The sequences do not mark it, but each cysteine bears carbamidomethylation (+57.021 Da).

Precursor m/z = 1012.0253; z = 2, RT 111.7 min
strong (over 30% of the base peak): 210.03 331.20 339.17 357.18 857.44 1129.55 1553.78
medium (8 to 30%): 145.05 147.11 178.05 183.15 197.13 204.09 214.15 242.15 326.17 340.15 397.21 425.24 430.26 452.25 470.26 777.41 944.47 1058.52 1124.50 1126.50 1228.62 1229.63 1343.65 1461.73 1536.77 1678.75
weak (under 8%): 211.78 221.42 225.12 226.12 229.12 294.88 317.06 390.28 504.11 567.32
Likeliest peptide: QIDLPLDVANSPNTDVPSK - firm, 99%
Precursor error: +4.5 ppm
Intensity explained: 75%
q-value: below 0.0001
Observed mass: 2022.036 Da
Stretches of unproven order: Q1-I2, P12-D15, P17-S18
What each peak is: [(147.11, "y1"), (197.13, "VP internal"), (214.15, "a2"), (225.12, "b2-NH3"), (242.15, "b2"), (326.17, "DLP internal"), (331.20, "y3"), (339.17, "b3-H2O"), (340.15, "b3-NH3"), (357.18, "b3"), (425.24, "PLDV internal"), (430.26, "y4"), (452.25, "b4-H2O"), (470.26, "b4"), (567.32, "b5"), (777.41, "y15++"), (857.44, "y8"), (944.47, "y9"), (1058.52, "y10"), (1129.55, "y11"), (1228.62, "y12"), (1229.63, "y12 isotope"), (1343.65, "y13"), (1461.73, "b14-NH3"), (1536.77, "y15-NH3"), (1553.78, "y15")]

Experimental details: The sample was prepared from Arabidopsis thaliana. Conditions of this sample: material: seedlings, GFP immunoprecipitate. For digestion, trypsin was used. Spectra were acquired on Q Exactive Plus.